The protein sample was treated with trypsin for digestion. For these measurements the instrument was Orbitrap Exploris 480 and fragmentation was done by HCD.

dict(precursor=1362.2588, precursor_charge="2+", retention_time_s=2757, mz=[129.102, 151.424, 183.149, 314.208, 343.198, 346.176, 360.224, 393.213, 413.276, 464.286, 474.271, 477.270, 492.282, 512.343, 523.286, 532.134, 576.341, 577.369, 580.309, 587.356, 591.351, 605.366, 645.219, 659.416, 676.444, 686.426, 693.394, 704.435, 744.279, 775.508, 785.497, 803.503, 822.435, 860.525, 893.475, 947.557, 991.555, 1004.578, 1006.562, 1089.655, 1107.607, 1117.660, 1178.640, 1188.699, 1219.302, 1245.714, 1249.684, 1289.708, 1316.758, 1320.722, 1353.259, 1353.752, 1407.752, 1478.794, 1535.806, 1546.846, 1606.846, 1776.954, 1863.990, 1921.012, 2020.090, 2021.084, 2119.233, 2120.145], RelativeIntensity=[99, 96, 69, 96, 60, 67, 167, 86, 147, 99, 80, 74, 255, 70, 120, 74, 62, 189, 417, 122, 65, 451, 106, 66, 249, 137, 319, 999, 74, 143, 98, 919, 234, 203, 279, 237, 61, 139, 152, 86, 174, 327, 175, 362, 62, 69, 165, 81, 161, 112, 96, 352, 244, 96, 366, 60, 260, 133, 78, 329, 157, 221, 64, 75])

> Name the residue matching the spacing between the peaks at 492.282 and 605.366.
A gap of 113.084 fits leucine or isoleucine (L/I), residue mass 113.084.

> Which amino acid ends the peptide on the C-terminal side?
Lysine (K)

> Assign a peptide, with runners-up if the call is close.
KYTVLVVGSGLAGASAAATLAELGYNVK - confident

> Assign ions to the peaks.
ion	m/z
y(3)	360.224
y(4)	523.286
y(5)	580.309
y(6)	693.394
y(7)	822.435
y(8)	893.475
y(9)	1006.562
y(10)	1107.607
y(11)	1178.640
y(12)	1249.684
y(13)	1320.722
y(14)	1407.752
y(15)	1478.794
y(16)	1535.806
y(17)	1606.846
y(19)	1776.954
y(20)	1863.990
y(21)	1921.012
y(22)	2020.090
b(3)	393.213
b(4)	492.282
b(5)	605.366
b(6)	704.435
b(7)	803.503
b(8)	860.525
b(9)	947.557
b(10)	1004.578
b(11)	1117.660
b(12)	1188.699
b(13)	1245.714
b(14)	1316.758
y(1)-H2O	129.102
y(3)-NH3	343.198
b(4)-H2O	474.271
b(5)-H2O	587.356
b(6)-H2O	686.426
b(7)-H2O	785.497
a(4)	464.286
a(5)	577.369
a(6)	676.444
a(7)	775.508
precursor-H2O^2	1353.259
precursor-NH3^2	1353.752
int TVL	314.208
int TVLV	413.276
int YTVL	477.270
y(22) 13C	2021.084

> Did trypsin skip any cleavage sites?
Uncut after K1; total 1.

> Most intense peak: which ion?
Peak m/z 704.435 -> b(6): the first 6 residues (KYTVLV), charge 1+.

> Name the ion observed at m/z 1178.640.
That peak, m/z 1178.640, is y(11): the last 11 residues (ATLAELGYNVK), charge 1+.

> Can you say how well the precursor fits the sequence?
The mass error is +4.6 ppm, as the calculated m/z is 1362.2525.